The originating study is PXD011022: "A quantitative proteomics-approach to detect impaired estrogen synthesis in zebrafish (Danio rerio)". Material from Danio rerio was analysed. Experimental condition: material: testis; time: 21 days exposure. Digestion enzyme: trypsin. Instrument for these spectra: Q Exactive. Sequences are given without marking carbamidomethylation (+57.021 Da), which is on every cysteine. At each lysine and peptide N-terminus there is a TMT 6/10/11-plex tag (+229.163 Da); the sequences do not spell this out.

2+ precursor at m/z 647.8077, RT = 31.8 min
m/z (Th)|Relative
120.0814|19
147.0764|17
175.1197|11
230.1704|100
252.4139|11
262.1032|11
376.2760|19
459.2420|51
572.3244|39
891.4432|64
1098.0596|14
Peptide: NDIFGDAADQ, 0.99
Mods: only the fixed ones
Calculated monoisotopic mass: 1293.6040 Da
Error: -2.4 ppm
Share of listed intensity explained: 85%
Backbone bonds with an ion: 5 of 9
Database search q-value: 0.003
Source protein: Rab GDP dissociation inhibitor (gdi2, Q7ZVL9)
Position in protein: 439-448
Species: Danio rerio
Fragment annotation: 120.0814 = imm F, 147.0764 = y1, 230.1704 = intact tag, 262.1032 = y2, 459.2420 = b2, 572.3244 = b3, 891.4432 = b6